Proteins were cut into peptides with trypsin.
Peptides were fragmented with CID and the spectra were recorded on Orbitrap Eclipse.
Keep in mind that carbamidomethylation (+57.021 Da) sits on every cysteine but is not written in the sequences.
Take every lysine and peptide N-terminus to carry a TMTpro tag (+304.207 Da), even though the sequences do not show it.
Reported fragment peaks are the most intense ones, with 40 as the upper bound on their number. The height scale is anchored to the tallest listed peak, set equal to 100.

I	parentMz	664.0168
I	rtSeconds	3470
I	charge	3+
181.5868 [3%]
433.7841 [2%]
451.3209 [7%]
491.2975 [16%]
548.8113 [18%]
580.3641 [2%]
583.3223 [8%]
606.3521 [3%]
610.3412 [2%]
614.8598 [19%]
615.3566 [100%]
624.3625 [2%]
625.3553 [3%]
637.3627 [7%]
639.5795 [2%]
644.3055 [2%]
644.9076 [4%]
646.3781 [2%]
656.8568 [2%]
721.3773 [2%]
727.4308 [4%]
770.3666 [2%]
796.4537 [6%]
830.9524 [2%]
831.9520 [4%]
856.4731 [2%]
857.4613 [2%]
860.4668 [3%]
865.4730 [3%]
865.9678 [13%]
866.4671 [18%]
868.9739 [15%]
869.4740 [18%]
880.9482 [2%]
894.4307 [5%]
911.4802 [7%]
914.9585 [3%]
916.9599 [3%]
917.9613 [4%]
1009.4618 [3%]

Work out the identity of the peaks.
y1 at 451.3209, y2 at 580.3641, y3 at 727.4308, y4 at 894.4307, y5 at 1009.4618, b2^2 at 433.7841, b3^2 at 491.2975, b4^2 at 548.8113, b7^2 at 770.3666, y4-H3PO4 at 796.4537, y5-H3PO4 at 911.4802, b5-H3PO4^2 at 583.3223, b6-H3PO4^2 at 656.8568, b7-H3PO4^2 at 721.3773

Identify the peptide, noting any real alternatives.
KEDDS[Phospho]FEK (confidence 99%)